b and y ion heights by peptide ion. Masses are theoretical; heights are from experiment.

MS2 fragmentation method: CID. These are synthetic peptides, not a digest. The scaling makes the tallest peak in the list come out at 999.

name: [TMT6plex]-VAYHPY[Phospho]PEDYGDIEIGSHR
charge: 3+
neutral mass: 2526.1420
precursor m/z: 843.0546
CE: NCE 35
(285.16 10) "y5++"
(312.18 20) "y2"
(329.24 280) "b1"
(350.70 80) "b4++"
(399.21 40) "y3"
(400.28 150) "b2"
(456.23 120) "y4"
(492.25 60) "y9++"
(520.74 460) "b6++"
(563.34 330) "b3"
(569.32 220) "y5"
(573.78 90) "y10++"
(631.29 70) "y11++"
(633.79 70) "b8++"
(691.30 410) "b9++"
(695.82 20) "y12++"
(698.36 170) "y6"
(700.40 999) "b4"
(744.34 260) "y13++"
(772.84 180) "b10++"
(797.45 40) "b5"
(801.35 220) "b11++"
(811.44 659) "y7"
(858.86 270) "b12++"
(865.86 330) "y14++"
(914.38 739) "y15++"
(915.40 170) "b13++"
(926.47 60) "y8"
(979.92 150) "b14++"
(982.91 40) "y16++"
(983.49 170) "y9"
(1036.47 80) "b15++"
(1040.48 200) "b6"
(1064.44 40) "y17++"
(1064.98 50) "b16++"
(1099.96 70) "y18++"
(1108.49 20) "b17++"
(1137.53 100) "b7"
(1146.55 330) "y10"
(1177.02 140) "b18++"
(1261.58 100) "y11"
(1266.58 20) "b8"
(1381.60 20) "b9"
(1390.62 30) "y12"
(1487.68 310) "y13"
(1827.76 10) "y15"
$$$$

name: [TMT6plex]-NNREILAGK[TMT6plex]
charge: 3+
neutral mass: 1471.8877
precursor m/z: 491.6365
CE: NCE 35
(307.68 83) "b3++"
(344.21 42) "b1"
(372.20 291) "b4++"
(376.28 166) "y1"
(428.75 166) "b5++"
(430.28 42) "y6++"
(433.30 375) "y2"
(458.26 83) "b2"
(485.29 416) "b6++"
(504.33 416) "y3"
(508.33 42) "y7++"
(520.81 166) "b7++"
(549.32 125) "b8++"
(565.35 375) "y8++"
(614.36 999) "b3"
(617.42 250) "y4"
(730.50 83) "y5"
(859.55 42) "y6"
$$$$

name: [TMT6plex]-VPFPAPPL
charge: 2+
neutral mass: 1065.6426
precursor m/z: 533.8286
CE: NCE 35
(229.15 60) "y2"
(326.21 889) "y3"
(329.24 20) "b1"
(397.24 10) "y4"
(494.30 80) "y5"
(573.36 80) "b3"
(738.42 20) "y7"
(741.45 999) "b5"
(838.50 20) "b6"
$$$$

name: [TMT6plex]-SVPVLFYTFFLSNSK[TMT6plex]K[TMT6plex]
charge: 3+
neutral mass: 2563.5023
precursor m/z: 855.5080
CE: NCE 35
(317.20 160) "b1"
(367.27 30) "y2++"
(376.28 400) "y1"
(410.79 70) "y3++"
(416.27 300) "b2"
(467.81 70) "y4++"
(511.32 130) "y5++"
(513.32 30) "b3"
(567.87 130) "y6++"
(612.39 210) "b4"
(641.40 170) "y7++"
(714.93 90) "y8++"
(725.48 400) "b5"
(733.53 170) "y2"
(765.46 280) "y9++"
(820.57 120) "y3"
(846.99 330) "y10++"
(872.54 250) "b6"
(920.52 200) "y11++"
(934.61 180) "y4"
(977.07 160) "y12++"
(1021.64 500) "y5"
(1026.60 60) "y13++"
(1035.61 110) "b7"
(1075.13 999) "y14++"
(1095.12 100) "b15++"
(1124.66 200) "y15++"
(1134.72 260) "y6"
(1136.66 130) "b8"
(1281.79 140) "y7"
(1283.72 90) "b9"
(1428.86 80) "y8"
(1430.79 50) "b10"
(1529.91 40) "y9"
(1543.88 50) "b11"
(1630.91 30) "b12"
(1692.97 20) "y10"
(1840.04 30) "y11"
$$$$

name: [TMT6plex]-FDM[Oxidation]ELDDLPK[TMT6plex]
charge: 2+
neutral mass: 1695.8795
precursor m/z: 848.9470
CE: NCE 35
(376.28 500) "y1"
(377.24 200) "b1"
(473.33 599) "y2"
(492.27 400) "b2"
(586.41 999) "y3"
(701.44 400) "y4"
(929.55 100) "y6"
(996.45 200) "b6"
(1111.48 500) "b7"
$$$$